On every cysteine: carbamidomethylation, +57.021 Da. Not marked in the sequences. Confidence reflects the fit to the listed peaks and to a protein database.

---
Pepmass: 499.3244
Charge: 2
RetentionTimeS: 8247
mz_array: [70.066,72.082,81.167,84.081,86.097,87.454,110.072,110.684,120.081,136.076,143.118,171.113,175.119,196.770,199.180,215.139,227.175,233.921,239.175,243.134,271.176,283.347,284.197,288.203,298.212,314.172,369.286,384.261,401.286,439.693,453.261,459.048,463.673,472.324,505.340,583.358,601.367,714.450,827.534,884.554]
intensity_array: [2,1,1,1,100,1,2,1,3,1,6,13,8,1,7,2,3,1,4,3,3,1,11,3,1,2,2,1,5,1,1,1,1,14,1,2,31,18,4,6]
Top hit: LGLLEALLR
ID confidence: confident, 99%
Mods: none | Formula: C46H84N12O12 | Calculated mass: 996.6332 Da | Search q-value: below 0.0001 | Taxon: Dicentrarchus labrax | Order taken from the database: none
What each peak is:
* 86.097 = imm(L/I)
* 143.118 = a2
* 171.113 = b2
* 175.119 = y1
* 199.180 = int LL-CO
* 215.139 = int LE-CO
* 227.175 = int LL
* 243.134 = int LE
* 271.176 = y2-NH3
* 284.197 = b3
* 288.203 = y2
* 298.212 = int ALL
* 314.172 = int LEA
* 384.261 = y3-NH3
* 401.286 = y3
* 472.324 = y4
* 583.358 = y5-H2O
* 601.367 = y5
* 714.450 = y6
* 827.534 = y7
* 884.554 = y8

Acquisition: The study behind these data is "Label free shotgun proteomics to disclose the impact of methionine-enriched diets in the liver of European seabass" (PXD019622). The sample comes from Dicentrarchus labrax. Recorded for this sample: material: liver; time: 85 days of feeding. Enzyme: trypsin. The instrument in this experiment was Q Exactive.